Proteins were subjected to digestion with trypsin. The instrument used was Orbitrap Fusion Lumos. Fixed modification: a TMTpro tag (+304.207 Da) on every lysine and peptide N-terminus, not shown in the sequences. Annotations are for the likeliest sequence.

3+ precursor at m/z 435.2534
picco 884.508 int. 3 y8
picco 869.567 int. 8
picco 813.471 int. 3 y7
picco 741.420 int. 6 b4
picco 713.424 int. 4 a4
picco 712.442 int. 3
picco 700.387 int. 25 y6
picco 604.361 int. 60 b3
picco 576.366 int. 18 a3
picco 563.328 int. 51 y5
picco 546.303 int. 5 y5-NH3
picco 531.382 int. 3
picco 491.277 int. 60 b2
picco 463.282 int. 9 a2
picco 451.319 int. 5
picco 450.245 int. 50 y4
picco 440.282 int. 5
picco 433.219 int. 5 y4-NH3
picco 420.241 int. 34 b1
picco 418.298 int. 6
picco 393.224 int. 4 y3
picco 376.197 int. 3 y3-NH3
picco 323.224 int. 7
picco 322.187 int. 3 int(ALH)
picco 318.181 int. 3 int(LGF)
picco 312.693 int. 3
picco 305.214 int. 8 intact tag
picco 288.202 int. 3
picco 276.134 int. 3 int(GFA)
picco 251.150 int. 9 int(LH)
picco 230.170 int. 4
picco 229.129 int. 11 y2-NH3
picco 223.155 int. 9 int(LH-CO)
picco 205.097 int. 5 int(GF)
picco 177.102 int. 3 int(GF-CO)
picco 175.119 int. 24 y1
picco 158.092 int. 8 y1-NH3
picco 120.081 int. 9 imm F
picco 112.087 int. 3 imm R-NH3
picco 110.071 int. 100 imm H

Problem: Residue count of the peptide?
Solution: It has 9 residues.

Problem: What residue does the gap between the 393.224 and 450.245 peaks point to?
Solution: Difference 57.021, in line with glycine (G) (residue mass 57.021).

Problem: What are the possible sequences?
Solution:
  DALHLGFAR (99%)

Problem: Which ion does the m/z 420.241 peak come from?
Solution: The peak at m/z 420.241 is the ion b1, which here means the first residue (D), charge 1+.

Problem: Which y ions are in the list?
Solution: y1, y3, y4, y5, y6, y7 and y8.